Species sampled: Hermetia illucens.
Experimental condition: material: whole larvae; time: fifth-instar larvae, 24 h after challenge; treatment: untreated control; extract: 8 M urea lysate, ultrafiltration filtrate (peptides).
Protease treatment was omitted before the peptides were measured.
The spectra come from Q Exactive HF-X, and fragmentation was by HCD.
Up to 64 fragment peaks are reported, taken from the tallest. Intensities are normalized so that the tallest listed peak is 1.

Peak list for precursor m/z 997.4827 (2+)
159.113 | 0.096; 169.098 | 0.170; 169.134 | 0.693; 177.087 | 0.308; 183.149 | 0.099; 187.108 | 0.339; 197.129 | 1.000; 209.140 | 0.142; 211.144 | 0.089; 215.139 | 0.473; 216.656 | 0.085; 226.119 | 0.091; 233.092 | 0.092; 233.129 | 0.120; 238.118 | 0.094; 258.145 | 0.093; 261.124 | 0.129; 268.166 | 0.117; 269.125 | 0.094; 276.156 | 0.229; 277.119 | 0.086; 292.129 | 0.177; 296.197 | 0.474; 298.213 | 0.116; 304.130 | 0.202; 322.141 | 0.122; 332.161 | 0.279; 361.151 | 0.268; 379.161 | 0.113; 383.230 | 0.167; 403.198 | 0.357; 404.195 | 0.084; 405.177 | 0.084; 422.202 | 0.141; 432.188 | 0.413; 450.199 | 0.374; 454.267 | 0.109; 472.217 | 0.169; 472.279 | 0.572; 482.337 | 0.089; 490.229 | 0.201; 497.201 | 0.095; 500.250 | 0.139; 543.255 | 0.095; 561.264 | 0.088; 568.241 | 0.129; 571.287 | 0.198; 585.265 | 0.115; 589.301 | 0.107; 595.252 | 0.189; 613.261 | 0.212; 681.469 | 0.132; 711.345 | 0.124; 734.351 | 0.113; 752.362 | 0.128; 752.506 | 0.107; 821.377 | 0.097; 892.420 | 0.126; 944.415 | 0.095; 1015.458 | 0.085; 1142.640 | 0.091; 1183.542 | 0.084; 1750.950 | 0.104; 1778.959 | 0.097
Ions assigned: 177.087: y2; 276.156: y3; 472.279: y5; 322.141: b3; 379.161: b4; 450.199: b5; 613.261: b6; 944.415: b9; 1015.458: b10; 258.145: y3-H2O; 454.267: y5-H2O; 304.130: b3-H2O; 361.151: b4-H2O; 432.188: b5-H2O; 595.252: b6-H2O; 1183.542: b12-H2O; 422.202: a5; 585.265: a6; 268.166: int(APV); 292.129: int(AYG); 296.197: int(PVV); 332.161: int(AYP); 383.230: int(PVVS); 403.198: int(PYAA); 490.229: int(PYAAS); 589.301: int(PYAASV)
Best candidate: SAYGAYPYAASVYSAPVVSA
Estimated probability: 90%
Mass error: +2.0 ppm | Explained intensity: 47% | Backbone bonds with an ion: 9 of 19 | From protein: Uncharacterized protein (HERILL_LOCUS4050, A0A7R8UHV2) | Position in protein: 25-44 | Organism: Hermetia illucens | Precursor neutral mass: 1992.951 Da